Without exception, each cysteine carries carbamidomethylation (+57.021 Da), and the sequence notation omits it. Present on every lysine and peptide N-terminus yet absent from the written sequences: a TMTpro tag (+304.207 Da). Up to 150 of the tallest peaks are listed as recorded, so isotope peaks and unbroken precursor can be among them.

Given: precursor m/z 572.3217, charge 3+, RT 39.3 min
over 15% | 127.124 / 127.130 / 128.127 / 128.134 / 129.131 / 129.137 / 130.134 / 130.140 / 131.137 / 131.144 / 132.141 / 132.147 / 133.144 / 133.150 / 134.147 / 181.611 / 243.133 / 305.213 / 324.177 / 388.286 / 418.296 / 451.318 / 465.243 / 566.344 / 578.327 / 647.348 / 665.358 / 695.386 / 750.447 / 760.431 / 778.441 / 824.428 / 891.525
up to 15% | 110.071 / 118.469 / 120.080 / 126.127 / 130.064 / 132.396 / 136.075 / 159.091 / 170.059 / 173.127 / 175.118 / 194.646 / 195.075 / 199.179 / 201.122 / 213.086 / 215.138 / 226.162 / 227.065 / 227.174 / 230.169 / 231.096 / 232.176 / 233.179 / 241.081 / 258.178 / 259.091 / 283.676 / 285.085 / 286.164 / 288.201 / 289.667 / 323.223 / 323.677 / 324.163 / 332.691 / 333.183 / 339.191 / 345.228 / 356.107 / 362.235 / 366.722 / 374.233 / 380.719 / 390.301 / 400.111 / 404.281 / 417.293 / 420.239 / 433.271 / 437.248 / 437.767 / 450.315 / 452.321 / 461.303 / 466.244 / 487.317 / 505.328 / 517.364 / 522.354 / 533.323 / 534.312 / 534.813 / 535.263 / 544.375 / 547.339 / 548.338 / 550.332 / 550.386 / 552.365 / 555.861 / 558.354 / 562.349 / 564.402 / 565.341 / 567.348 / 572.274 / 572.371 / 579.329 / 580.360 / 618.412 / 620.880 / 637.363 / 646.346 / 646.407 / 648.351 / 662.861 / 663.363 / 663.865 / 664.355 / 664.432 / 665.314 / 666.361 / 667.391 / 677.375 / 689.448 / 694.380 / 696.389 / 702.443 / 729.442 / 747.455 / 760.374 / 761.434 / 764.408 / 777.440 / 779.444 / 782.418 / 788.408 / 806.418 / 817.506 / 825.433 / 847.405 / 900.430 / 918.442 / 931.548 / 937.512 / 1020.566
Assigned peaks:
* 126.127 = tag reporter
* 127.124 = tag reporter
* 127.130 = tag reporter
* 128.127 = tag reporter
* 128.134 = tag reporter
* 129.131 = tag reporter
* 129.137 = tag reporter
* 130.134 = tag reporter
* 130.140 = tag reporter
* 131.137 = tag reporter
* 131.144 = tag reporter
* 132.141 = tag reporter
* 132.147 = tag reporter
* 133.144 = tag reporter
* 133.150 = tag reporter
* 134.147 = tag reporter
* 173.127 = int. LS-CO
* 199.179 = int. IL-CO
* 201.122 = int. LS
* 215.138 = int. LE-CO
* 226.162 = y1++
* 227.174 = int. IL
* 231.096 = int. EE-CO
* 241.081 = int. EE-H2O
* 243.133 = int. LE
* 259.091 = int. EE
* 283.676 = y2++
* 305.213 = whole tag
* 339.191 = y3-H2O++
* 437.248 = a1
* 451.318 = y1
* 452.321 = y1 iso1
* 465.243 = b1
* 466.244 = b1 iso1
* 548.338 = y2-H2O
* 550.332 = a2
* 566.344 = y2
* 567.348 = y2 iso1
* 578.327 = b2
* 579.329 = b2 iso1
* 637.363 = a3
* 647.348 = b3-H2O
* 648.351 = b3-H2O iso1
* 665.358 = b3
* 666.361 = b3 iso1
* 677.375 = y3-H2O
* 695.386 = y3
* 696.389 = y3 iso1
* 750.447 = a4
* 760.431 = b4-H2O
* 761.434 = b4-H2O iso1
* 778.441 = b4
* 779.444 = b4 iso1
* 806.418 = y4-H2O
* 824.428 = y4
* 825.433 = y4 iso1
* 891.525 = b5
* 937.512 = y5
* 1020.566 = b6
Peptide: CLSILEEDK (prob. 99%)
Chemical formula: C62[13C]14H129N13[15N]4O24S
Calculated monoisotopic mass: 1713.9468 Da
Precursor mass error: -2.1 ppm
Explained intensity: 68%
From protein: SUMO-conjugating enzyme UBC9 (UBE2I, P63279)
Protein positions: 93-101
Organism: Homo sapiens
Precursor neutral mass: 1713.943 Da
Termini: one end was not made by the enzyme
Residues the ladder does not order: none

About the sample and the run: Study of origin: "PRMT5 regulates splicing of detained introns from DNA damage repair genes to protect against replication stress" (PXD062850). Biological source: Homo sapiens. The study asks why Merkel cell carcinoma cells are sensitive to PRMT5 inhibition. Cells were treated with a PRMT5 inhibitor for 4, 8 or 12 days and profiled by multiplexed TMT proteomics, alongside CRISPR screening and transcriptome analysis of detained intron splicing. Experimental condition: material: Merkel cell carcinoma cells. The proteins underwent trypsin digestion. Acquisition details: instrument Orbitrap Eclipse, fragmentation HCD.